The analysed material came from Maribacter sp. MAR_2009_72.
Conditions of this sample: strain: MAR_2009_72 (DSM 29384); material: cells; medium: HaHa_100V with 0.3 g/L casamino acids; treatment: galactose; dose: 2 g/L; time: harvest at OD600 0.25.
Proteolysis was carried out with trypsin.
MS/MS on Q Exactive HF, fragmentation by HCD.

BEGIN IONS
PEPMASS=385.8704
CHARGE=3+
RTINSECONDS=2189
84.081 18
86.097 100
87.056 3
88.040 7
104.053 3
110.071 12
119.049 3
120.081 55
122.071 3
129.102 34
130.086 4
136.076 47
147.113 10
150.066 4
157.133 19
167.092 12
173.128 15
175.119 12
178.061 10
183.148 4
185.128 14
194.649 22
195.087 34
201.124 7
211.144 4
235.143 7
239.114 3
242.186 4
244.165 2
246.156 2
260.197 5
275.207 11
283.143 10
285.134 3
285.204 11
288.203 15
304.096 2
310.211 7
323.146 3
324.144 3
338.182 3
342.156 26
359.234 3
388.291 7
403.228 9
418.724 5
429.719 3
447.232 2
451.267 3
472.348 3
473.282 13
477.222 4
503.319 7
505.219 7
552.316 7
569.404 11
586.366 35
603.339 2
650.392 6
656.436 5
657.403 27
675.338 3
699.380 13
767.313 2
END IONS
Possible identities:
1. YVGHFTLYR 98%
Monoisotopic mass: 1154.5873 Da
Cleavages seen: 7 of 8
Measured neutral mass: 1154.589 Da
Peak annotations: 86.097 imm L/I | 110.071 imm H | 120.081 imm F | 136.076 imm Y | 175.119 y1 | 235.143 a2 | 338.182 y2 | 418.724 y6^2 | 447.232 y7^2 | 451.267 y3 | 552.316 y4 | 699.380 y5
Another precursor seems to contribute: GHFYFDLKK, 3+, precursor 385.54. Ions: 147.113 y1 | 195.087 b2 | 275.207 y2 | 342.156 b3 | 388.291 y3 | 503.319 y4 | 505.219 b4 | 767.313 b6